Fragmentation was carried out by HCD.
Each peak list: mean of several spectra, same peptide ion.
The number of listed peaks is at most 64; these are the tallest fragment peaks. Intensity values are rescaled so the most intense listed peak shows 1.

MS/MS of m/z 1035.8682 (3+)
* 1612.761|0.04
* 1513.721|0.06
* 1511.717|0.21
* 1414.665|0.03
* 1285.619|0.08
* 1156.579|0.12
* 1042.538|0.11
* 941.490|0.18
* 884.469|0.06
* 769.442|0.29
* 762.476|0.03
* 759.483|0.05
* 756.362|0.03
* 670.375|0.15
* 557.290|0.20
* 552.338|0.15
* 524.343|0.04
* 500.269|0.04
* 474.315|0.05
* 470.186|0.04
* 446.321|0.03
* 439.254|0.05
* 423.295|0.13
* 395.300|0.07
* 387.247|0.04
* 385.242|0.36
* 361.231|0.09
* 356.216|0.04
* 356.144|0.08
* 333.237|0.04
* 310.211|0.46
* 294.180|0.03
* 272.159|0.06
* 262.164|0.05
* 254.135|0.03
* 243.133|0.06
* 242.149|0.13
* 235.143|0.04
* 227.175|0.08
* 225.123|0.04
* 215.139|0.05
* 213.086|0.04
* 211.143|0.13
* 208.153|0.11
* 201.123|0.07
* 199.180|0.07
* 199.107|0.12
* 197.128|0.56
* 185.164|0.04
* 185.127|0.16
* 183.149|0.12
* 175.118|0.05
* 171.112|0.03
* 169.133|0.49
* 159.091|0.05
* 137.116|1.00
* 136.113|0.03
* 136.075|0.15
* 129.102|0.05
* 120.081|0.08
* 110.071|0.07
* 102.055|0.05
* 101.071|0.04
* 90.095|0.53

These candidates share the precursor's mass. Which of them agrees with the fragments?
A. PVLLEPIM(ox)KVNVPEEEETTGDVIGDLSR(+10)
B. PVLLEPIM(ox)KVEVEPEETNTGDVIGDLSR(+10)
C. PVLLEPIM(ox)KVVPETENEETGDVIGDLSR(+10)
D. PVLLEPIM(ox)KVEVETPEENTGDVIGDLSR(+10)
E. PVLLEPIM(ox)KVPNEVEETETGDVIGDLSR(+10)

D, which is PVLLEPIM(ox)KVEVETPEENTGDVIGDLSR(+10). b and y ion matches: 15 for A, 17 for B, 16 for C, 21 for D and 15 for E.

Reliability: confident
Identified fragments:
197.128	b2
169.133	a2
310.211	b3
385.242	y3
769.442	y7
1511.717	y14
557.290	y5
941.490	y9
185.127	y1
670.375	y6
552.338	b5
423.295	b4
211.143	PI internal
183.149	PI-CO internal
1156.579	y11
199.107	TP internal
1042.538	y10
1285.619	y12
356.144	PEE internal
227.175	LL internal
201.123	LS internal
395.300	a4
199.180	LL-CO internal
272.159	y2
243.133	LE internal
884.469	y8
215.139	LE-CO internal
102.055	imm. E
1612.761	y15
524.343	a5
470.186	PEEN internal
356.216	LLE internal
500.269	y4
225.123	LE-H2O internal
1414.665	y13
756.362	y14++
171.112	IG internal
762.476	b7